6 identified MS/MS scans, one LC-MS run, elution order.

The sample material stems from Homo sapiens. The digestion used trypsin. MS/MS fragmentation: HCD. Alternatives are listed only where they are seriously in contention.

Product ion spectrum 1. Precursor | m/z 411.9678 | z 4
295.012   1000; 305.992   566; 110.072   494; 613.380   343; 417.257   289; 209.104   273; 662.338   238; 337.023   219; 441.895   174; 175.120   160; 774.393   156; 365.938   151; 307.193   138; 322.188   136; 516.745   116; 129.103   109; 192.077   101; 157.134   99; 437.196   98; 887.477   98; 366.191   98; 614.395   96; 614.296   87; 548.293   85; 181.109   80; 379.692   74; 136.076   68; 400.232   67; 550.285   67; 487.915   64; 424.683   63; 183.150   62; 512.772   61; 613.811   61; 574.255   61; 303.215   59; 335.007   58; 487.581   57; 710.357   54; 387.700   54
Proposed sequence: LAHPMAHLC[Carbamidomethyl]PVN[Deamidated]KR
ID confidence: 99%
Cleavages seen: 9 of 13; Residues whose order the peaks leave open: L1-A2, C9-N12
Fragment annotation: H immonium at 110.072; a2 at 157.134; y1 at 175.120; y2 at 303.215; b3 at 322.188; y12(4+) at 365.938; y12(4+) iso1 at 366.191; b7(2+) at 379.692; y6(2+) at 387.700; y3-H2O at 400.232; internal AHPM at 437.196; y11(3+) at 441.895; y12(3+) at 487.581; y12(3+) iso1 at 487.915; y8(2+) at 512.772; y9(2+) at 548.293; b5 at 550.285; y10(2+) at 613.811; y11(2+) at 662.338; y6 at 774.393; y7 at 887.477

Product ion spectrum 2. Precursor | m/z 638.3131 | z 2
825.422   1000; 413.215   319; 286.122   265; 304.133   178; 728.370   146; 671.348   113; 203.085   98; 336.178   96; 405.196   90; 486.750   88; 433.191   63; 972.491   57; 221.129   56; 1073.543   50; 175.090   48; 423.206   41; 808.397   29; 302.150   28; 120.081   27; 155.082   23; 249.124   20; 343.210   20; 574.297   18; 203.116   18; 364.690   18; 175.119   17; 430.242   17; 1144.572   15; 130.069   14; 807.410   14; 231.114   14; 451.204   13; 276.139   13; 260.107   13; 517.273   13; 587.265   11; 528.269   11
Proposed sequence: MATFPGPGSSPAR
ID confidence: 99%
Cleavages seen: 11 of 12; Residues whose order the peaks leave open: P11-A12
Fragment annotation: F immonium at 120.081; internal PG at 155.082; a2 at 175.090; y1 at 175.119; b2 at 203.085; internal TF-CO at 221.129; internal TF-H2O at 231.114; internal TF at 249.124; a3 at 276.139; b3-H2O at 286.122; internal FPG at 302.150; b3 at 304.133; y7(2+) at 336.178; y3 at 343.210; y8(2+) at 364.690; y9(2+) at 413.215; a4 at 423.206; y4 at 430.242; b4-H2O at 433.191; b4 at 451.204; y10(2+) at 486.750; y5 at 517.273; y11-H2O(2+) at 528.269; y6 at 574.297; b6-H2O at 587.265; y7 at 671.348; y8 at 728.370; y9-H2O at 807.410; y9-NH3 at 808.397; y9 at 825.422; y10 at 972.491; y11 at 1073.543; y12 at 1144.572

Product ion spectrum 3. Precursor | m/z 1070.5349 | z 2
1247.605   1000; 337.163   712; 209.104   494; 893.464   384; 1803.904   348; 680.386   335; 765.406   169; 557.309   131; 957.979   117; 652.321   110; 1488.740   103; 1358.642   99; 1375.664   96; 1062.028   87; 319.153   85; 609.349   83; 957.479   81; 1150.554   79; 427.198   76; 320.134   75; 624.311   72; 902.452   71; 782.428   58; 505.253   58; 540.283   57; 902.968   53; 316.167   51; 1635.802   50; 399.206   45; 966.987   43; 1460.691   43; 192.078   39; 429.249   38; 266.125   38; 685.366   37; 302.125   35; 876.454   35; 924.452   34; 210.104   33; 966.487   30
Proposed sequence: AHQPAFLQPPEEDAPHSLR
ID confidence: 99%
Cleavages seen: 10 of 18; Residues whose order the peaks leave open: A1-H2, P4-A5, P10-E11, E12-D13, P15-R19
Fragment annotation: b2 at 209.104; internal HQ at 266.125; internal PAF at 316.167; b3-H2O at 319.153; b3-NH3 at 320.134; b3 at 337.163; internal PAFL at 429.249; b5 at 505.253; internal PAFLQ at 557.309; y5 at 609.349; y11(2+) at 624.311; b6 at 652.321; y6 at 680.386; b7 at 765.406; b8 at 893.464; y16(2+) at 902.452; y8 at 924.452; y17-H2O(2+) at 957.479; y17-NH3(2+) at 957.979; y17(2+) at 966.487; y17(2+) iso1 at 966.987; precursor-NH3(2+) at 1062.028; y10 at 1150.554; y11 at 1247.605; y12-NH3 at 1358.642; y12 at 1375.664; b13 at 1460.691; y13 at 1488.740; y16 at 1803.904

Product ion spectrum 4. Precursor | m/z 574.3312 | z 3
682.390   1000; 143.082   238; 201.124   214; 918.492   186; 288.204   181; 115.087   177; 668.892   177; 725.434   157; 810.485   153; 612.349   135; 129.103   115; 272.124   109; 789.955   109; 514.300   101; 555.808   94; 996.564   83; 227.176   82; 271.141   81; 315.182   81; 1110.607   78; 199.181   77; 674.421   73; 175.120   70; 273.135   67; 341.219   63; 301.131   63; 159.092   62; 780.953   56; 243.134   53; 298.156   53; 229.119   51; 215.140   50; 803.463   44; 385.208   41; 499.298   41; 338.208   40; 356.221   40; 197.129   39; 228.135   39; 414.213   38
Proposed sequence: AAQ[Deamidated]IILNWKPAPEIR
ID confidence: 99%
Cleavages seen: 11 of 14; Residues whose order the peaks leave open: P10-A11, P12-E13
Fragment annotation: a2 at 115.087; b2 at 143.082; W immonium at 159.092; y1 at 175.120; internal II-CO at 199.181; internal Q[Deamidated]I-CO at 215.140; internal II at 227.176; internal LN at 228.135; internal Q[Deamidated]I at 243.134; b3 at 272.124; internal NW-CO at 273.135; y2 at 288.204; internal NW at 301.131; internal WK at 315.182; internal ILN at 341.219; internal Q[Deamidated]II at 356.221; b4 at 385.208; internal LNW at 414.213; y4 at 514.300; y9(2+) at 555.808; y10(2+) at 612.349; y11(2+) at 668.892; y6 at 682.390; y13-H2O(2+) at 780.953; y13(2+) at 789.955; y7 at 810.485; y8 at 996.564; y9 at 1110.607

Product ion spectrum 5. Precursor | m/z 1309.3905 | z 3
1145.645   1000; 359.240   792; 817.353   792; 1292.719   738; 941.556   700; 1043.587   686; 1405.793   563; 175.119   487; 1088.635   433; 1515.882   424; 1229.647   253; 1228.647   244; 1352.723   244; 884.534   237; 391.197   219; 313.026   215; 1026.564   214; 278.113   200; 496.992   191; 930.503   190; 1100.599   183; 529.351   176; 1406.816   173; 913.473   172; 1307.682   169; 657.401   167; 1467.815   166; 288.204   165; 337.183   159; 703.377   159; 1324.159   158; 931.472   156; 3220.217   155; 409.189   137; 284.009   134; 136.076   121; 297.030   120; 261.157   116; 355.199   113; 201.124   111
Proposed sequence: YNIVGVGNLIGPQVYITTNGAVYILFGFGNIQAVALR via the M+1 peak
ID confidence: 85%
Other possibilities: something else, probability 15%
Cleavages seen: 17 of 36; Residues whose order the peaks leave open: Y1-N2, V4-G7, N8-L9, P12-I24, N30-I31, A33-V34
Fragment annotation: Y immonium at 136.076; y1 at 175.119; b2 at 278.113; y2 at 288.204; y3 at 359.240; b3 at 391.197; internal FGFG at 409.189; y5 at 529.351; y6 at 657.401; b7 at 703.377; y8 at 884.534; b9-NH3 at 913.473; b9 at 930.503; y9 at 941.556; b10-NH3 at 1026.564; b10 at 1043.587; y10 at 1088.635; b11 at 1100.599; y11 at 1145.645; y12 at 1292.719; y13 at 1405.793

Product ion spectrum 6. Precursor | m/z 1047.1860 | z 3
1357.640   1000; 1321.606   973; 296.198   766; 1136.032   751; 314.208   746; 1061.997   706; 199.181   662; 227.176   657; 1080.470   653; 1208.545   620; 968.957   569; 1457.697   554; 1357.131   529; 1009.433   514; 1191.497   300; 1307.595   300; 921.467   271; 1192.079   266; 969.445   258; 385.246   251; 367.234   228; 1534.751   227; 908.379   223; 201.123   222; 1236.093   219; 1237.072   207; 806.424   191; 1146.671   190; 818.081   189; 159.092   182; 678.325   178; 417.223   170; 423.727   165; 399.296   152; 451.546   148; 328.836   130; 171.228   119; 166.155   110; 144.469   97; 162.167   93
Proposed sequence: LLSLAGDSLFWSEADVVQATDDFNQNRK
ID confidence: 90%
Cleavages seen: 11 of 27; Residues whose order the peaks leave open: G6-S8, L9-F10, S12-D15, V16-Q18, A19-D21, F23-K28
Fragment annotation: W immonium at 159.092; a2 at 199.181; internal LS at 201.123; b2 at 227.176; b3-H2O at 296.198; b3 at 314.208; internal LSLA at 385.246; y6 at 806.424; y7 at 921.467; y17(2+) at 968.957; y18(2+) at 1061.997; y20(2+) at 1192.079; y10 at 1208.545; y23(2+) at 1321.606; y24(2+) at 1357.131; y24(2+) iso1 at 1357.640; y13 at 1534.751